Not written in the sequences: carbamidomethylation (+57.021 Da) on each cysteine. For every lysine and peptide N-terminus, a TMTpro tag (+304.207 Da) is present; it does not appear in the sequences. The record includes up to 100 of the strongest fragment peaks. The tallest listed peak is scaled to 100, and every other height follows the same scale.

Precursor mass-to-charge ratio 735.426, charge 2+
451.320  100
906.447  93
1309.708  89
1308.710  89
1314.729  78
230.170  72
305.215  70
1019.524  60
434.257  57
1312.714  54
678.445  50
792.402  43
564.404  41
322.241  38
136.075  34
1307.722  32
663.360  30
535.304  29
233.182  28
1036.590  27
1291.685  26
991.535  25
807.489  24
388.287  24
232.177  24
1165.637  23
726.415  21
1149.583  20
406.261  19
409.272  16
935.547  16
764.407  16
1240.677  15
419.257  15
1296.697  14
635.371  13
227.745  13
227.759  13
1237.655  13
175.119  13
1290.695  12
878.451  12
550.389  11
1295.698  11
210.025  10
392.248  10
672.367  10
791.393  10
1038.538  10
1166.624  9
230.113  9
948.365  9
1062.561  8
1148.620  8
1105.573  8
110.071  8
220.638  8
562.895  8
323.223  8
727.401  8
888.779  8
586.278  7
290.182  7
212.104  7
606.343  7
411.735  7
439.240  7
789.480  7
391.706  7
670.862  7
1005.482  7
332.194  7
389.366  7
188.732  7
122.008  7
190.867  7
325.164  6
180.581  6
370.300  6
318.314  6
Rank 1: ETQENIK [very high, 99%]
Modifications: only the fixed ones
Elemental formula: C51[13C]14H110N12[15N]4O21
Cleavages seen: 6 of 6
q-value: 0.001
Organism: Homo sapiens
Peak assignments: {"305.215": "tag ion", "406.261": "a1", "434.257": "b1", "451.320": "y1", "535.304": "b2", "564.404": "y2", "635.371": "a3", "663.360": "b3", "678.445": "y3", "726.415": "precursor-H2O^2", "764.407": "a4", "789.480": "y4-H2O", "792.402": "b4", "807.489": "y4", "878.451": "a5", "906.447": "b5", "935.547": "y5", "991.535": "a6", "1019.524": "b6", "1036.590": "y6"}

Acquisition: The biological material was derived from Homo sapiens. Experimental condition: material: cells. Protein digestion was performed with trypsin. The method of fragmentation was HCD.